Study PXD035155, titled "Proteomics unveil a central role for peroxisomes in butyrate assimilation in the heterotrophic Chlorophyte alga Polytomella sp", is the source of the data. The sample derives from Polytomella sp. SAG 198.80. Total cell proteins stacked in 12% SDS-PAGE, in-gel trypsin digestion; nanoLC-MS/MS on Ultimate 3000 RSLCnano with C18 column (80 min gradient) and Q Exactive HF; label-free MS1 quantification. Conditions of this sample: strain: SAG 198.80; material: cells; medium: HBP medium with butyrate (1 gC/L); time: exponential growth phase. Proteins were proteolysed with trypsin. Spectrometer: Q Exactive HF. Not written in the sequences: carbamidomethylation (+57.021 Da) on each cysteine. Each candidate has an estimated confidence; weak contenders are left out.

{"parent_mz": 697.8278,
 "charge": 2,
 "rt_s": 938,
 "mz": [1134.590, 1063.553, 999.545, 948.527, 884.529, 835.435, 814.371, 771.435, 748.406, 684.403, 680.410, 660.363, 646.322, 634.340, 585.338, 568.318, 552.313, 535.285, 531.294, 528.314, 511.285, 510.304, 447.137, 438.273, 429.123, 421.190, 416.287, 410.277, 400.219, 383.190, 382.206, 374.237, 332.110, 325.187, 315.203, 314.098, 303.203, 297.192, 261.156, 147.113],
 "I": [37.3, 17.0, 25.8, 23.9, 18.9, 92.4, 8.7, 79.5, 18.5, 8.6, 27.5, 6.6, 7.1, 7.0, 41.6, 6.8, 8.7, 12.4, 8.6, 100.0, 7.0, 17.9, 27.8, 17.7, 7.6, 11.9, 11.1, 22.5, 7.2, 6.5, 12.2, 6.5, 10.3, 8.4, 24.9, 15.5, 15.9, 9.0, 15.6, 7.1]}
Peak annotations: y8+ = 835.435; y8-CH4SO+ = 771.435; b4+ = 447.137; y10-CH4SO+ = 999.545; y9+ = 948.527; y7+ = 748.406; y10+ = 1063.553; y3+ = 303.203; b3-H2O+ = 314.098; y4+ = 416.287; b3+ = 332.110; y7-CH4SO+ = 684.403; b4-H2O+ = 429.123; y1+ = 147.113
Proposed peptide: DSEDISNM(ox)AIGVK (0.99)
Mods: oxidation on M8
Chemical formula: C56H95N15O24S
Precursor mass error: +1.1 ppm
Intensity explained: 44%
Protein match: 4-hydroxy-4-methyl-2-oxoglutarate aldolase (PPAR00522_LOCUS21019, A0A7S0VJ91)
Precursor neutral mass: 1393.641 Da
Order not fixed by the main ion series: D1-E3, N7-A9, G11-V12